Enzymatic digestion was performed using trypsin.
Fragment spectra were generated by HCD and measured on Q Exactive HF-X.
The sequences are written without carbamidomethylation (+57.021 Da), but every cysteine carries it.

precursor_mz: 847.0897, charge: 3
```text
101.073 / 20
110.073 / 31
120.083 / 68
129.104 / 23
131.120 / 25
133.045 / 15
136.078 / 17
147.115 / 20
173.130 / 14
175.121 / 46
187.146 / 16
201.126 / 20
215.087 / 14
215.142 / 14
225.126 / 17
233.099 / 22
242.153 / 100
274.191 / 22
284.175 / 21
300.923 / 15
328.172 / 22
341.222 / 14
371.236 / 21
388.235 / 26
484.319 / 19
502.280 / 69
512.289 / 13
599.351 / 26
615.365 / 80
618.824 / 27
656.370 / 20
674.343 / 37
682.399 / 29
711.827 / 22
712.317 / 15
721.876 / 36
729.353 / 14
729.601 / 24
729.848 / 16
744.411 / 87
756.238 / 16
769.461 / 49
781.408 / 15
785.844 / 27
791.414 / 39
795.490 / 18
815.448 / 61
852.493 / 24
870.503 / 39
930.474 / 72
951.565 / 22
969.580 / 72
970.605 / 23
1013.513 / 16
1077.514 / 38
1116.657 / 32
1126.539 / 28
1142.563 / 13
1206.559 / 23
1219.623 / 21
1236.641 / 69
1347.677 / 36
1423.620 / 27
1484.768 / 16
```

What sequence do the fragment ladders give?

The precursor at m/z 847.0897, charge 3+, has a neutral mass of 2538.247 Da.

y fragments, read from the C-terminus, starting with one water and one proton (19.018):
y1 175.121: +156.103 = R
y2 274.191: +99.070 = V
y3 388.235: +114.044 = N
y4 502.280: +114.045 = N
y5 615.365: +113.085 = L/I
y6 744.411: +129.046 = E
y7 815.448: +71.037 = A
y8 930.474: +115.026 = D
y9 1077.514: +147.040 = M(+15.99)
y10 1206.559: +129.045 = E
y12 1423.620: +217.061 = a gap, perhaps C(+57.02) + G
Gap between the last y ion and the whole peptide (MH+): 1115.63 = a gap (residues unknown)

b series, N-terminal end first, starting from the mass of a proton (1.007):
b? 371.236: +370.229 = a gap (residues unknown)
b? 484.319: +113.083 = L/I
b? 599.351: +115.032 = D
b? 656.370: +57.019 = G
b? 769.461: +113.091 = L/I
b? 870.503: +101.042 = T
b? 969.580: +99.077 = V

Between the cleavages of b 969.580 and y 1423.620, by the precursor mass: 147.06 = F

These singly charged ions give only part of the sequence: [370.229]LDGLTVF[217.061]EM[Oxidation]DAELNNVR. Each L may be isoleucine.

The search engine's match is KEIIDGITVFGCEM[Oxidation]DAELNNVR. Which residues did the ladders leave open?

KEI weighs 370.222, for the gap of 370.229.
GC[Carbamidomethyl] weighs 217.052, for the gap of 217.061.
Its calculated mass is 2538.209 Da, and the precursor gives 2538.247.

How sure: near certain
Fragment matches: 120.083 F immonium, 133.045 C(cam) immonium, 173.130 TV-CO internal, 175.121 y1, 187.146 IT-CO internal, 201.126 TV internal, 215.142 IT internal, 274.191 y2, 371.236 b3, 388.235 y3, 484.319 b4, 502.280 y4, 599.351 b5, 615.365 y5, 656.370 b6, 712.317 y12^2+, 744.411 y6, 769.461 b7, 785.844 y13^2+, 815.448 y7, 852.493 b8-H2O, 870.503 b8, 930.474 y8, 951.565 b9-H2O, 969.580 b9, 1013.513 y9-CH4SO, 1077.514 y9, 1142.563 y10-CH4SO, 1206.559 y10, 1423.620 y12